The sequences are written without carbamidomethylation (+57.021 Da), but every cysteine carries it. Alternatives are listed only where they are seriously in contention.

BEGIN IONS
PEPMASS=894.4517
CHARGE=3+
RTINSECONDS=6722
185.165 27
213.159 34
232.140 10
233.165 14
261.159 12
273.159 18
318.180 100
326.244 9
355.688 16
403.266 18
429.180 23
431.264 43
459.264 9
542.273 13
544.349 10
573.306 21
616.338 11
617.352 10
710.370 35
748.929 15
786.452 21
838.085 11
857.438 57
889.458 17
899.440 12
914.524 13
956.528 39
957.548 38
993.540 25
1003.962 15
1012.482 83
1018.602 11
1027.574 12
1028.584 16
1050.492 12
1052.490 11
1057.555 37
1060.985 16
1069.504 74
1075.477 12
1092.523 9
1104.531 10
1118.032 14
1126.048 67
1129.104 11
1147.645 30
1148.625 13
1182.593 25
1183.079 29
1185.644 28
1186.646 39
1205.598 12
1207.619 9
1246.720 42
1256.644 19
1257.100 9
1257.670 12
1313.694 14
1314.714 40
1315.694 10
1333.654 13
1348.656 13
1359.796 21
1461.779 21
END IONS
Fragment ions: 232.140 = y2 | 459.264 = y4 | 573.306 = y5 | 710.370 = y6 | 355.688 = y6^2 | 857.438 = y7 | 1057.555 = y9 | 1348.656 = y11 | 899.440 = y15^2 | 1012.482 = y17^2 | 1069.504 = y18^2 | 1126.048 = y19^2 | 1182.593 = y20^2 | 318.180 = b3 | 431.264 = b4 | 544.349 = b5 | 1092.523 = b10 | 1205.598 = b11 | 1333.654 = b12 | 1003.962 = y17-17^2 | 1060.985 = y18-17^2 | 233.165 = LF-28 internal | 261.159 = LF internal
Proposed sequence: GLFIINPEGELQYQTVFHNNIGR with a sodium ion in place of a proton (+21.982 Da) (unlocalised) 0.90
Protein match: 2-cys peroxiredoxin (BATR1942_04875, A0ABM5LVR2)
Location: 129-151
Protein's organism: Bacillus atrophaeus

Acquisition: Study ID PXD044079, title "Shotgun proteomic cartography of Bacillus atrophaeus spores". This sample is of Bacillus atrophaeus ATCC 9372 origin. The sample: strain: ATCC 9372; material: spores; extract: SDS-PAGE single band, trypsin digest. The proteins had been digested by trypsin. Measurements were performed with Q Exactive HF as the instrument.